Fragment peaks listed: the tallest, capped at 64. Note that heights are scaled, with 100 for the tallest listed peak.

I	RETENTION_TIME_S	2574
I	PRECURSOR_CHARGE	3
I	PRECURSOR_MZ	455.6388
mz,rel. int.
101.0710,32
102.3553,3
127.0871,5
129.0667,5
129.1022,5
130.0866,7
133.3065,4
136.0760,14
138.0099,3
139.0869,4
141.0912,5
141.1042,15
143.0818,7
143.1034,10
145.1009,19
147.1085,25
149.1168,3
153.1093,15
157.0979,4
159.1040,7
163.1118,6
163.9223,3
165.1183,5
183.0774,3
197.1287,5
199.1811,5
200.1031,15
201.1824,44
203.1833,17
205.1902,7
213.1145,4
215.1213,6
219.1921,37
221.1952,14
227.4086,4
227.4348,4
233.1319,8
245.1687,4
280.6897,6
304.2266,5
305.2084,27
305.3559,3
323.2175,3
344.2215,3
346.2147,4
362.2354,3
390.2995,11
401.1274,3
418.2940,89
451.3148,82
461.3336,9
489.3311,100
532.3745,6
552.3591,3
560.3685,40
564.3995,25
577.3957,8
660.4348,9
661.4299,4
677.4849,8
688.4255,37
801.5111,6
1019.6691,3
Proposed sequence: [+304.2054]-LAAQLIK[+304.2054]
How sure: firm, 98%
Elemental formula: C49[13C]14H113N15[15N]2O15
Precursor error: -4.9 ppm
Cleavages seen: 6 of 6
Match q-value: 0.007
Order not fixed by the main ion series: none
Fragment annotation:
b_2	489.3311
b_1	418.2940
y_1	451.3148
b_3	560.3685
b_4	688.4255
imm Q	101.0710
intact tag	305.2084
y_2	564.3995
internal-AQ	200.1031
a_1	390.2995
a_4	660.4348
a_2	461.3336
y_3	677.4849
internal-AA	143.0818
a_3	532.3745
b_5	801.5111

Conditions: The origin of the sample is Capra hircus. Sample details: strain: Anhui white goat; material: ovary; itraq mix: prepubertal and pubertal ovaries. The peptides come from proteins digested with trypsin. Instrument = Q Exactive HF.